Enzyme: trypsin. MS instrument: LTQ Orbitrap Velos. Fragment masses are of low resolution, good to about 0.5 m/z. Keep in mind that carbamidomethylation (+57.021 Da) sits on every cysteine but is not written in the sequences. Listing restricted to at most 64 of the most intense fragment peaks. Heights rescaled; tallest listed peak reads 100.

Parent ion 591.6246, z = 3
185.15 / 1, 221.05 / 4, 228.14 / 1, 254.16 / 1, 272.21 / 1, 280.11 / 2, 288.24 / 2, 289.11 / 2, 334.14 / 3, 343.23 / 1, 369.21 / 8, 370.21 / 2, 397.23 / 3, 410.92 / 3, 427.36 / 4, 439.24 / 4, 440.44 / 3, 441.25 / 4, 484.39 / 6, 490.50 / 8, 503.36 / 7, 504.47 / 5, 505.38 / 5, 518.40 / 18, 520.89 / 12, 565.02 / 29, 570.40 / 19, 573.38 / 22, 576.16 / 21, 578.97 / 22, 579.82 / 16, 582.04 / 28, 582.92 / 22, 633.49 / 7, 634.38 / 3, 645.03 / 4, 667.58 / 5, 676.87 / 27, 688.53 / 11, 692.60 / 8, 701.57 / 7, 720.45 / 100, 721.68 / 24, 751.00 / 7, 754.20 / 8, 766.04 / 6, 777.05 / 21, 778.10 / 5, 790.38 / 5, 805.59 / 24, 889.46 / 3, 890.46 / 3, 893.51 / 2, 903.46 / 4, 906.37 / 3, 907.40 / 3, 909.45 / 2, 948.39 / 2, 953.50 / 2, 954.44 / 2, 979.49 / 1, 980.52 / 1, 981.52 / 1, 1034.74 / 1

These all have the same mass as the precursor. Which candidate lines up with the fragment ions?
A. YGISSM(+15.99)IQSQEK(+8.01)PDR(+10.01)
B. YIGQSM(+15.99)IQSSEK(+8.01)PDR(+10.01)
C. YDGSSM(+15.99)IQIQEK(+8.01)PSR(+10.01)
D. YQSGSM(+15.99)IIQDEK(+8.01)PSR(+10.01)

The answer is YGISSM(+15.99)IQSQEK(+8.01)PDR(+10.01), option A. How many b and y ions match? 13 for A, 6 for B, 7 for C and 8 for D.

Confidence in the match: almost certain
Fragment annotation: 397.23 -> y3 +PDR(+10.01) | 790.38 -> y6 +QEK(+8.01) | 439.24 -> y7²⁺ +S | 503.36 -> y8²⁺ +Q | 633.49 -> y10²⁺ +M(+15.99)I | 676.87 -> y11²⁺ +S | 720.45 -> y12²⁺ +S | 777.05 -> y13²⁺ +I | 518.40 -> y13³⁺ | 805.59 -> y14²⁺ +G | 221.05 -> b2 +YG | 334.14 -> b3 +I